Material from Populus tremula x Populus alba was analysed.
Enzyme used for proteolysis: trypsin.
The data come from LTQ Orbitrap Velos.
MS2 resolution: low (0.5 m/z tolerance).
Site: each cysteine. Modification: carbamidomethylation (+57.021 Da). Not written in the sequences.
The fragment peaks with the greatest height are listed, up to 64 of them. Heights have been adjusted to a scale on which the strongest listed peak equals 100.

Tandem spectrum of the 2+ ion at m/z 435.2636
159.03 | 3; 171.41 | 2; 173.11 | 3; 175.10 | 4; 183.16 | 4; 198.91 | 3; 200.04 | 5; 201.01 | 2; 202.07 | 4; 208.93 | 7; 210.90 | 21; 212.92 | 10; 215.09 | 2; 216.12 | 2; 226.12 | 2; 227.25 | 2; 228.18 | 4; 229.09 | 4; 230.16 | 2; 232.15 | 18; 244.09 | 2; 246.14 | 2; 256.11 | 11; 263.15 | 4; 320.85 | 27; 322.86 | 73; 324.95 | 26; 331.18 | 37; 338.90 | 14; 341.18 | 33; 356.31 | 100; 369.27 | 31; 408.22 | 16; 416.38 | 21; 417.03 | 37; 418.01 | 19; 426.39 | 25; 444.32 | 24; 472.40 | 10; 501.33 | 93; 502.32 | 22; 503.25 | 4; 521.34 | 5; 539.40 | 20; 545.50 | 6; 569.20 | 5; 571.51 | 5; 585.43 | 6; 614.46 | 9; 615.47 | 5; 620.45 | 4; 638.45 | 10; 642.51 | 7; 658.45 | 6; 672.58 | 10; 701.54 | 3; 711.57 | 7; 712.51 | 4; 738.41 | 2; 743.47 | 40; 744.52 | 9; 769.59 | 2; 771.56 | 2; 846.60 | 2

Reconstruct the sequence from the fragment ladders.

Precursor m/z = 435.2636, charge = 2+, neutral mass = 868.513 Da.

y ions, from the C-terminus, starting at water plus a proton (19.018):
y1 175.10: +156.08 = R
y2 232.15: +57.05 = G
y3 331.18: +99.03 = V
y4 444.32: +113.14 = L/I
y5 501.33: +57.01 = G
y6 614.46: +113.13 = L/I
y7 711.57: +97.11 = P
From the end of the y ladder to the whole peptide (MH+): 157.95 = a gap (could be A + S, or G + T, in either order)

The b ladder begins at 1.007 (a proton) and is read from the N-terminus:
b2 159.03: +158.02 = a gap (could be A + S, or G + T, in either order)
b3 256.11: +97.08 = P
b4 369.27: +113.16 = L/I
b6 539.40: +170.13 = a gap (could be A + V, or G + L/I, in either order)
b7 638.45: +99.05 = V
End of the b ladder to MH+ - H2O: 213.06 = a gap (could be G + R, or N + V, in either order)

Putting the steps together: <158.02>PLGLVGR. This is not a full sequence. L stands for leucine or isoleucine, which have the same mass.

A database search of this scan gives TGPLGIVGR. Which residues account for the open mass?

158.02 = TG (calculated 158.069)
Its calculated mass is 868.513 Da, and the precursor gives 868.513.

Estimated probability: 99%
Interpreted peaks:
ion	m/z
y1	175.10
y2	232.15
y3	331.18
y4	444.32
y5	501.33
y6	614.46
y7	711.57
y7++	356.31
b2	159.03
b3	256.11
b4	369.27
b6	539.40
b7	638.45
b5-H2O	408.22
b6-H2O	521.34
b7-H2O	620.45
a3	228.18
y5 M+1	502.32
y7 M+1	712.51